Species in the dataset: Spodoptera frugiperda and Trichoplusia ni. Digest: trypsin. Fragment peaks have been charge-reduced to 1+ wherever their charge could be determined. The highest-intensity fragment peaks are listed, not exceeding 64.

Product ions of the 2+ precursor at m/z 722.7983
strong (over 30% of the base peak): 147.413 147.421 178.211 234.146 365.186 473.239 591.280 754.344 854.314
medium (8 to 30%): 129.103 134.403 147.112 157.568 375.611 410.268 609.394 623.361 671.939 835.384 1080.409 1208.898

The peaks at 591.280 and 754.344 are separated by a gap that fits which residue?
Gap of 163.064 observed, consistent with residue mass 163.063 for tyrosine (Y).

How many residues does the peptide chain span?
Length: 11 residues.

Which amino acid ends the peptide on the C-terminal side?
K, that is, lysine.

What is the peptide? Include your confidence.
M[Oxidation]NHYEYPEMSK
P(correct): 0.99

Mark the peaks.
y1-H2O at 129.103 | y1 at 147.112 | y2 at 234.146 | y3 at 365.186 | y5 at 591.280 | y6 at 754.344 | b6 at 854.314 | b8 at 1080.409

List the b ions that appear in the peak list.
b6 and b8.

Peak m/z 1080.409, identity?
m/z 1080.409 = b8; the first 8 residues (MNHYEYPE), charge 1+.